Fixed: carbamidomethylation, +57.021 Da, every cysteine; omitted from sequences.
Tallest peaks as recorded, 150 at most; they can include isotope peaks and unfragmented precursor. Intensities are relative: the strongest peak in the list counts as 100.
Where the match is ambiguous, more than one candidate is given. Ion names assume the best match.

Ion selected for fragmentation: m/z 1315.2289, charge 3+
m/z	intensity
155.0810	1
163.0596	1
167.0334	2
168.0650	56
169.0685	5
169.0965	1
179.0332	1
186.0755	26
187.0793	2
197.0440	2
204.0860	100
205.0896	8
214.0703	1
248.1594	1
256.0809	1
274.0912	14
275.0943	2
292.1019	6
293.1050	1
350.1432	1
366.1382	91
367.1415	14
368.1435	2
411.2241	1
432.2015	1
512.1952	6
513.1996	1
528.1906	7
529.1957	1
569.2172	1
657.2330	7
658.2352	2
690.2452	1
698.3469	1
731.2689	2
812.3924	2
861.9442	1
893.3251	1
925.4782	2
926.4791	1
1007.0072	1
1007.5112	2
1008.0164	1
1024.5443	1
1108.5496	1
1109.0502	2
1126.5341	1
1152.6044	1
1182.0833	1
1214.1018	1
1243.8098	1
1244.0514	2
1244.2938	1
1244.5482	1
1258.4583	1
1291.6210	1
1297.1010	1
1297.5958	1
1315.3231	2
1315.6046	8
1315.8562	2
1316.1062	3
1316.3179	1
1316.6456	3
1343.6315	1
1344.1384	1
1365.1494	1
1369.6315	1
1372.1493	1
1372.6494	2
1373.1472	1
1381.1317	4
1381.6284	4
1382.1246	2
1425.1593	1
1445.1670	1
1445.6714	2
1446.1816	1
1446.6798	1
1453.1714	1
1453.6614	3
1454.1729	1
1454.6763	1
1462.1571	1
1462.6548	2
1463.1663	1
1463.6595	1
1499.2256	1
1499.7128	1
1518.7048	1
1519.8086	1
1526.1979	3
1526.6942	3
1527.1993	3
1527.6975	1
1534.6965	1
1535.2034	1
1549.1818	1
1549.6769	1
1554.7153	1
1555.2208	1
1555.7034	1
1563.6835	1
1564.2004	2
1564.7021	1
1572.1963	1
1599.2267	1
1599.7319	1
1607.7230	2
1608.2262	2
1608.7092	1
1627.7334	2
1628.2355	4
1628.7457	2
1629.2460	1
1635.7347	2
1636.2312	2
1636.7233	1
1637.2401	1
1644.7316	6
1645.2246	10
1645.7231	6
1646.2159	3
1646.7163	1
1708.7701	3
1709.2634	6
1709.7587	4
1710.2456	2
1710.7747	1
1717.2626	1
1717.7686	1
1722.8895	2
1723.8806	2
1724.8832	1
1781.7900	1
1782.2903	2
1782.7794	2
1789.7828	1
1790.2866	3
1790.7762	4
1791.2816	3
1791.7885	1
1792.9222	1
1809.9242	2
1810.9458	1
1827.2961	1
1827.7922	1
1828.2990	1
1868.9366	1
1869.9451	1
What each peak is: [(168.0650, "HexNAc-2H2O"), (169.0685, "HexNAc-2H2O 13C"), (186.0755, "HexNAc-H2O"), (187.0793, "HexNAc-H2O 13C"), (204.0860, "HexNAc"), (205.0896, "HexNAc 13C"), (366.1382, "HexHexNAc"), (367.1415, "HexHexNAc 13C"), (368.1435, "HexHexNAc 13C2"), (512.1952, "HexHexNAcFuc"), (513.1996, "HexHexNAcFuc 13C"), (528.1906, "Hex2HexNAc"), (529.1957, "Hex2HexNAc 13C"), (812.3924, "y6"), (925.4782, "y7"), (926.4791, "y7 13C"), (1007.0072, "Y1++"), (1007.5112, "y8-NH3"), (1024.5443, "y8"), (1108.5496, "Y2++"), (1109.0502, "Y2++ 13C"), (1152.6044, "y9"), (1809.9242, "Y0")]
Sequence: LNDTTLQVLNTWYTK with an N-glycan of about 2134 Da, composition not settled
Match confidence: good
Measured neutral mass: 3942.665 Da

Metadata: For digestion, trypsin was used. Fragmentation by HCD.